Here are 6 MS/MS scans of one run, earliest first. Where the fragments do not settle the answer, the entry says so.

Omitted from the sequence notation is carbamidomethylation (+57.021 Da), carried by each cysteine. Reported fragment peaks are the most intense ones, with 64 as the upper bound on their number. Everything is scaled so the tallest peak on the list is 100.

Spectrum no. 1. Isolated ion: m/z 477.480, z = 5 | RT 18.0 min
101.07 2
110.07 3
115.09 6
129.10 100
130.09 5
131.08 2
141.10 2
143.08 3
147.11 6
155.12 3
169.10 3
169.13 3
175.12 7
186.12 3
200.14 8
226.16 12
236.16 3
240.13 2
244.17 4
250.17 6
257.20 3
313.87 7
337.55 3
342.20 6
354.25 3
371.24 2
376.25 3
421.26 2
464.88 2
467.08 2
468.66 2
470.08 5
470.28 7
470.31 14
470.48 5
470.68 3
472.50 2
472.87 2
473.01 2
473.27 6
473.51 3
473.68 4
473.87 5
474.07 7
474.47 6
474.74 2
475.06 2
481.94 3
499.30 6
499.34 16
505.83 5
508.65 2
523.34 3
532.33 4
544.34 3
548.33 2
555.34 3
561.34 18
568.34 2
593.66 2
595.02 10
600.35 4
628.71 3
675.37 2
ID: IRTQTTSAKQ[Deamidated]EKAPSKKPVKR (favoured); IRTQTTSAKQEKAPSKKPVKR picked at isotope +1 (outside chance)
Protein: Exosome complex component RRP45 (EXOSC9, Q06265)
Peak annotations under the best match:
101.07: imm. Q
175.12: y1
186.12: b3(2+)
250.17: y4(2+)
313.87: y8(3+)
337.55: y9(3+)
342.20: b6-18(2+)
354.25: int(KKP)
371.24: b3
470.31: y8(2+)
499.30: b4
499.34: y4
505.83: y9(2+)
600.35: b5

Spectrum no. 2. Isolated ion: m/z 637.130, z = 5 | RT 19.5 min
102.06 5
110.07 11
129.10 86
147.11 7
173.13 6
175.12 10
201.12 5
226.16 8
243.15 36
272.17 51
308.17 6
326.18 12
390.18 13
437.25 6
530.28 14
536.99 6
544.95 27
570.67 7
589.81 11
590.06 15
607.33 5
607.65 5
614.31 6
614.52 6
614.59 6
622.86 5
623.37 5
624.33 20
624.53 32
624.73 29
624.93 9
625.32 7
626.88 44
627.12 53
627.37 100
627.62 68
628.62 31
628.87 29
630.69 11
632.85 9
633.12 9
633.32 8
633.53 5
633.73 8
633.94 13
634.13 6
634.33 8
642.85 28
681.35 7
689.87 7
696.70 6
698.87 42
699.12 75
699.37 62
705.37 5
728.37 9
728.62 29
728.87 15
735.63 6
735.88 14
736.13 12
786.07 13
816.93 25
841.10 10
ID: GGKM[Oxidation]PGGPKPGGGPGLSTPGGHPKPPHRGGGEPR (probable)
Matched intensity: 33%
Bonds covered: 10 of 33
Protein: Splicing factor, proline- and glutamine-rich (SFPQ, P23246)
Order taken from the database: G1-K3, P5-K9, P10-G13, P14-L16, S17-T18, P19-H22, P23-K24, P25-E32
Peak annotations:
102.06: imm. E
110.07: imm. H
175.12: y1
243.15: b3
272.17: y2
326.18: b4-64
390.18: b4
437.25: int(PGGPK)
530.28: y10(2+)
544.95: y16(3+)
607.65: y18(3+)
624.33: precursor-64(5+)
624.53: precursor-64(5+) M+1
624.73: precursor-64(5+) M+2
624.93: precursor-64(5+) M+3
633.32: b22(3+)
633.53: precursor-18(5+)
633.73: precursor-18(5+) M+1
633.94: precursor-18(5+) M+2
634.13: precursor-18(5+) M+3
634.33: y12-17(2+)
642.85: y12(2+)
681.35: b16(2+)
696.70: y21(3+)
786.07: y25(3+)
816.93: y16(2+)

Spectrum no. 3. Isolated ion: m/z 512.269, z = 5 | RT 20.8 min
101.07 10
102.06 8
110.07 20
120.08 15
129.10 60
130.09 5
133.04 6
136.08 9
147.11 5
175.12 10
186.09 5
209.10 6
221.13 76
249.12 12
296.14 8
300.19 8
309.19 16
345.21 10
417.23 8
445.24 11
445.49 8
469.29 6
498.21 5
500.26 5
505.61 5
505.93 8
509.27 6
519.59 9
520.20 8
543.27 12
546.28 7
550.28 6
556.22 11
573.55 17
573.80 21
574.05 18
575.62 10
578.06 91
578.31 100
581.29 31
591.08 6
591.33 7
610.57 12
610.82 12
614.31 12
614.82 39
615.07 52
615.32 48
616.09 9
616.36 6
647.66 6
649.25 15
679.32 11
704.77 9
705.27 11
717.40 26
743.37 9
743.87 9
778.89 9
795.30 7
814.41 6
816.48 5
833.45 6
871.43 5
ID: TFVRGGVVNAAKEEHETDEKRGK (secure)
Matched intensity: 38%
Bonds covered: 11 of 22
Protein: U2 snRNP-associated SURP motif-containing protein (U2SURP, O15042)
Order taken from the database: T1-F2, V3-V7, H15-E16, T17-D18, E19-G22
Peak annotations:
102.06: imm. E
110.07: imm. H
120.08: imm. F
129.10: y1-18
130.09: y1-17
147.11: y1
221.13: a2
249.12: b2
300.19: y5-18(2+)
309.19: y5(2+)
417.23: y7(2+)
519.59: y13(3+)
543.27: y14(3+)
550.28: y9(2+)
581.29: y15(3+)
614.31: y16(3+)
647.66: b18(3+)
679.32: y11(2+)
717.40: b7
743.37: y12(2+)
743.87: y12(2+) M+1
778.89: y13(2+)
814.41: y14(2+)
816.48: b8
833.45: y7
871.43: y15(2+)

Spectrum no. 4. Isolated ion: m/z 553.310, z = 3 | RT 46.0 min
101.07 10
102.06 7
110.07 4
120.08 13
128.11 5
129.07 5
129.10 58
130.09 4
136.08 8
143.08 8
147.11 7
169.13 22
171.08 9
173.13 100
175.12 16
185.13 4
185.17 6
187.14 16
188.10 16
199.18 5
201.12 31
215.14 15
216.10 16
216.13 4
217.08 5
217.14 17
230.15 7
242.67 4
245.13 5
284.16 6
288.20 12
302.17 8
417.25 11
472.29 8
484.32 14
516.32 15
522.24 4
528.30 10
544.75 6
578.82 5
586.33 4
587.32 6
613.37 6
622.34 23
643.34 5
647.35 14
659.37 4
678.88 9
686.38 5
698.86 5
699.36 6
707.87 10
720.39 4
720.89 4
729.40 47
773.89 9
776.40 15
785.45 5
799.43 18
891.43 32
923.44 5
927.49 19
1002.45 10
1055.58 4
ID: TVTLSTKQGEEPLVR (secure)
Matched intensity: 48%
Bonds covered: 10 of 14
Order taken from the database: T1-V2, G9-E10, P12-V14
Peak annotations:
101.07: imm. Q
102.06: imm. E
173.13: a2
175.12: y1
187.14: int(TL-28)
201.12: b2
215.14: int(TL)
230.15: int(TK)
242.67: y4(2+)
284.16: b3-18
302.17: b3
484.32: y4
528.30: y9(2+)
578.82: y10(2+)
613.37: y5
622.34: y11(2+)
678.88: y12(2+)
720.39: y13-18(2+)
720.89: y13-17(2+)
729.40: y13(2+)
799.43: y7
927.49: y8
1055.58: y9

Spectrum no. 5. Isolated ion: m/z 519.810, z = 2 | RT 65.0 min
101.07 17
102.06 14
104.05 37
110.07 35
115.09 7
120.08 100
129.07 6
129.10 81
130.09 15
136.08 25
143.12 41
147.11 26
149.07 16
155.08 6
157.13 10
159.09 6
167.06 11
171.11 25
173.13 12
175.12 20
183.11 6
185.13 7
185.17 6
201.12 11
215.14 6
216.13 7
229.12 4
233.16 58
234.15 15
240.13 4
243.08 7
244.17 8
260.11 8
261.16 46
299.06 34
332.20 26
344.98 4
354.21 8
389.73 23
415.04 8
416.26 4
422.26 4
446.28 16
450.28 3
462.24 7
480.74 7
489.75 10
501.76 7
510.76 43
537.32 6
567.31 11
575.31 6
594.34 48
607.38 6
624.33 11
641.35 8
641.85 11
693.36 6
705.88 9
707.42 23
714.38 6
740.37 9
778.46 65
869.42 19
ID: FLALGSKFR (secure)
Matched intensity: 39%
Bonds covered: 7 of 8
Protein: Protein 4.1 (EPB41, P11171)
Order taken from the database: K7-F8
Peak annotations:
120.08: imm. F
175.12: y1
233.16: a2
261.16: b2
332.20: b3
354.21: y6(2+)
389.73: y7(2+)
446.28: y8(2+)
450.28: y3
537.32: y4
594.34: y5
707.42: y6
778.46: y7

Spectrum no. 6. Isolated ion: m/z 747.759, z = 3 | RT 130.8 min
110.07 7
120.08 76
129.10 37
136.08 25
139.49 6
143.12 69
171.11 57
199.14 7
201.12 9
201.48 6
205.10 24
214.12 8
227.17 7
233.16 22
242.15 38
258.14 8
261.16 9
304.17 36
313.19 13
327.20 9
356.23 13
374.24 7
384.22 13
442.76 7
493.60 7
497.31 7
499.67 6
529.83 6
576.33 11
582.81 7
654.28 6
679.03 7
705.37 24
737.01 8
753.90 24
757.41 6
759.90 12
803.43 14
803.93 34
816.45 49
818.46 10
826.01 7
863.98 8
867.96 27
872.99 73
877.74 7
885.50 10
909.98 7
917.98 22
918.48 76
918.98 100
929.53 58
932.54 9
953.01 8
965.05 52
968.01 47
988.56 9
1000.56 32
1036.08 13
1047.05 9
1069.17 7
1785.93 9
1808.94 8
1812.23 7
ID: GLAAALLLCQNKGLLETTVQK (secure)
Matched intensity: 48%
Bonds covered: 12 of 20
Protein: U4/U6.U5 tri-snRNP-associated protein 1 (SART1, O43290)
Order taken from the database: G1-L2, C9-K12, G13-L14, V19-K21
Peak annotations:
129.10: y1-18
143.12: a2
171.11: b2
201.12: int(TV)
214.12: int(AAA)
227.17: int(LL)
242.15: b3
258.14: y2-17
313.19: b4
327.20: int(LAAA)
356.23: y3-18
374.24: y3
384.22: b5
497.31: b6
576.33: y5
705.37: y6
759.90: y13(2+)
816.45: y14(2+)
818.46: y7
863.98: y15-18(2+)
872.99: y15(2+)
929.53: y16(2+)
965.05: y17(2+)
988.56: y9
1000.56: y18(2+)
1036.08: y19(2+)

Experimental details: Organism: Homo sapiens. Sample conditions: strain: K562; material: nuclear fraction; extract: total protein; method: nanoLC-MS/MS Q Exactive Plus, data-dependent; fraction: unfractionated. The digestion used trypsin. Dissociation method: HCD.